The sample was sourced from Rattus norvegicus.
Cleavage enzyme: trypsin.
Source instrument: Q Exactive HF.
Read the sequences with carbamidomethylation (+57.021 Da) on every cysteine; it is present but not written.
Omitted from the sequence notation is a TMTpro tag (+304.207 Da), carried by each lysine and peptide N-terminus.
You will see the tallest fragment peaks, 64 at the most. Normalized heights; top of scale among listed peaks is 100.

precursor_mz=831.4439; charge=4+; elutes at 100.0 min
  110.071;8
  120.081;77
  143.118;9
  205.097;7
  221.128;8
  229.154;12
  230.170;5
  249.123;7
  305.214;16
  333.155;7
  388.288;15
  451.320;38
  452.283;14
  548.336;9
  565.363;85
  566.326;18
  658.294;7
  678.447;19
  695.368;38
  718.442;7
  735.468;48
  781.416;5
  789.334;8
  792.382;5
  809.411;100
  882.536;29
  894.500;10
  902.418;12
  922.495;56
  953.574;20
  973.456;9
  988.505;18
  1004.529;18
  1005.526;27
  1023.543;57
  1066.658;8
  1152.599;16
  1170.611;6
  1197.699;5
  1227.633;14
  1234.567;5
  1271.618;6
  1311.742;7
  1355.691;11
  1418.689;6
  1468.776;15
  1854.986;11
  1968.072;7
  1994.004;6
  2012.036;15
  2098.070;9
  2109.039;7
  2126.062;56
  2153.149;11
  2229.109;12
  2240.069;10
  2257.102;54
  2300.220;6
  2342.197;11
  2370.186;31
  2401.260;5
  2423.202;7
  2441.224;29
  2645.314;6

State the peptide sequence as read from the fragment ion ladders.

For precursor m/z 831.4439 and charge 4+: neutral mass 3321.746 Da.

y ions: C-terminus first, starting mass water plus a proton (19.018):
y1 451.320: +432.302 = K(+304.21)
y2 565.363: +114.043 = N
y3 678.447: +113.084 = L/I
y4 735.468: +57.021 = G
y5 882.536: +147.068 = F
y6 953.574: +71.038 = A
y7 1066.658: +113.084 = L/I
y8 1197.699: +131.041 = M
y9 1311.742: +114.043 = N
y? 1854.986: +543.244 = an unassigned stretch
y? 1968.072: +113.086 = L/I
y? 2153.149: +185.077 = a gap that fits A + N, or G + Q (order open)
y? 2300.220: +147.071 = F
y? 2401.260: +101.040 = T
Last y ion to MH+: 921.49 = an unassigned stretch

In the b series, reading runs from the N-terminus and begins at a proton (1.007):
b1 452.283: +451.276 = F with the terminal +304.21
b2 566.326: +114.043 = N
b3 695.368: +129.042 = E
b4 809.411: +114.043 = N
b5 922.495: +113.084 = L/I
b6 1023.543: +101.048 = T
b7 1170.611: +147.068 = F
b8 1227.633: +57.022 = G
b9 1355.691: +128.058 = Q
b10 1468.776: +113.085 = L/I
b? 2012.036: +543.260 = an unassigned stretch
b? 2126.062: +114.026 = N
b? 2257.102: +131.040 = M
b? 2370.186: +113.084 = L/I
b? 2441.224: +71.038 = A
b? 2645.314: +204.090 = a gap that fits F + G (order open)
Final b -> MH+ less water: 659.43 = an unassigned stretch

These steps get as far as FNENLTFGQL<gap 543.260>NMLAFGLNK, leaving the gaps open. L stands for leucine or isoleucine, which have the same mass.

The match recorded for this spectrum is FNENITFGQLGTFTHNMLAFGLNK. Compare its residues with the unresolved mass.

The gap of 543.260 is GTFTH, calculated 543.244.
Total: 3321.747 Da calculated, 3321.746 Da from the precursor.

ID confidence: 99%
Fragment matches: 110.071 (immonium H), 120.081 (immonium F), 205.097 (internal FG), 221.128 (internal TF-CO), 249.123 (internal TF), 305.214 (tag ion), 333.155 (internal FGQ), 451.320 (y1), 452.283 (b1), 548.336 (y2-NH3), 565.363 (y2), 566.326 (b2), 678.447 (y3), 695.368 (b3), 718.442 (y4-NH3), 735.468 (y4), 781.416 (a4), 792.382 (b4-NH3), 809.411 (b4), 882.536 (y5), 894.500 (a5), 922.495 (b5), 953.574 (y6), 1005.526 (b6-H2O), 1023.543 (b6), 1066.658 (y7), 1152.599 (b7-H2O), 1170.611 (b7), 1197.699 (y8), 1227.633 (b8), 1311.742 (y9), 1355.691 (b9), 1468.776 (b10), 1854.986 (y14), 1968.072 (y15), 1994.004 (b15-H2O), 2012.036 (b15), 2098.070 (a16), 2109.039 (b16-NH3), 2126.062 (b16), 2153.149 (y17), 2229.109 (a17), 2240.069 (b17-NH3), 2257.102 (b17), 2300.220 (y18), 2342.197 (a18), 2370.186 (b18), 2401.260 (y19), 2423.202 (b19-H2O), 2441.224 (b19), 2645.314 (b21)